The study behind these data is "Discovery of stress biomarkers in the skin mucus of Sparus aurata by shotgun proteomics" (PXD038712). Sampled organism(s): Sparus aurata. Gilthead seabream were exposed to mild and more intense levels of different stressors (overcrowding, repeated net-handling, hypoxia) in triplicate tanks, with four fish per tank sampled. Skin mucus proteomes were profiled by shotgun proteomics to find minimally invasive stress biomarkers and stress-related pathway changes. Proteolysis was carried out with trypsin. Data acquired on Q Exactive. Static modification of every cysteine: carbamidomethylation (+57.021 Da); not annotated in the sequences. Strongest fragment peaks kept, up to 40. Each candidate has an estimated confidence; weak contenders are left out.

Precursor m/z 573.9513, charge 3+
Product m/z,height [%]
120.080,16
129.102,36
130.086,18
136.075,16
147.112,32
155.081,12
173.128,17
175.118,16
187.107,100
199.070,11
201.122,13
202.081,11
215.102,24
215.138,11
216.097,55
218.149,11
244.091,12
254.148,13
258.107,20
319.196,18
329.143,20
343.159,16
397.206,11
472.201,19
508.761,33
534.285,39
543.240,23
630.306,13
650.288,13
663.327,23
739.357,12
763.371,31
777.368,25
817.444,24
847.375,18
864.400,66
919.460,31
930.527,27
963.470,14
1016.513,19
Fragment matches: 147.112 [y1 +K], 218.149 [y2 +A], 319.196 [y3 +T], 534.285 [y5 +SQ], 663.327 [y6 +E], 777.368 [y7 +N], 864.400 [y8 +S], 963.470 [y9 +V], 215.102 [b2 +DV], 343.159 [b3 +Q], 472.201 [b4 +E], 543.240 [b5 +A], 129.102 [y1-H2O], 130.086 [y1-NH3], 201.122 [y2-NH3], 847.375 [y8-NH3], 739.357 [b7-H2O], 187.107 [a2], 202.081 [int(SN)], 215.138 [int(LT)], 216.097 [int(SQ)], 244.091 [int(NE)], 258.107 [int(QE)], 329.143 [int(QEA)]
Assignment: DVQEALTVSNESQTAK
Confidence in the match: 0.99
Modified residues: none; Chemical formula: C70H118N20O30; Calculated mass: 1718.8323 Da; Explained intensity: 68%; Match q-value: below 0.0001; Source protein: F-actin-capping protein subunit alpha (capza1a, A0A671TFN8); Order taken from the database: D1-V2, L6-T7, S12-Q13